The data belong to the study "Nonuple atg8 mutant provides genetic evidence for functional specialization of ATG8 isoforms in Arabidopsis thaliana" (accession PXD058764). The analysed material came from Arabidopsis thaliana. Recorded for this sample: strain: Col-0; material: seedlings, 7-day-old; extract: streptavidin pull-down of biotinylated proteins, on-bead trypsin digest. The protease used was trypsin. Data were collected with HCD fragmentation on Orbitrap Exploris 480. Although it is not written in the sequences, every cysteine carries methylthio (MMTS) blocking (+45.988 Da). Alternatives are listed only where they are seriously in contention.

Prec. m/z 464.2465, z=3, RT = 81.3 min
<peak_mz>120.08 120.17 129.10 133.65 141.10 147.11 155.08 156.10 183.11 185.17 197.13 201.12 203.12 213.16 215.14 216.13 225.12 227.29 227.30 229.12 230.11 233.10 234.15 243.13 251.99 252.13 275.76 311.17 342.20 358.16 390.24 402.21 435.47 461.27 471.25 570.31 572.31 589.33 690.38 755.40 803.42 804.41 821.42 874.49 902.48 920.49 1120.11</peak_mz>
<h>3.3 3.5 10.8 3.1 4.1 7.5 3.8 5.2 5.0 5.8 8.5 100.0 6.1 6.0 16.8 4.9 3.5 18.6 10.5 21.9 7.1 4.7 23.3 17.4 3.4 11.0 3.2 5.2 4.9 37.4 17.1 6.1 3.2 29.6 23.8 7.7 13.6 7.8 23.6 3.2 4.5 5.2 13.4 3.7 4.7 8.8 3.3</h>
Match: DIELVMTQAGVSK (0.99)
Precursor mass error: +0.2 ppm
Share of listed intensity explained: 79%
Backbone bonds with an ion: 10 of 12
Order not shown by the fragments: D1-I2, G10-V11
Matched peaks:
201.12: a2+
358.16: b3+
461.27: y5+
471.25: b4+
690.38: y7+
234.15: y2+
229.12: b2+
243.13: IE internal
390.24: y4+
215.14: IE-CO internal
572.31: y6-NH3+
821.42: y8+
129.10: y1-H2O+
920.49: y9+
589.33: y6+
570.31: b5+
147.11: y1+
230.11: TQ internal
402.21: y8-H2O++
213.16: LV internal
185.17: LV-CO internal
342.20: ELV internal
216.13: y2-H2O+
233.10: MT internal
902.48: y9-H2O+
803.42: y8-H2O+
225.12: IE-H2O internal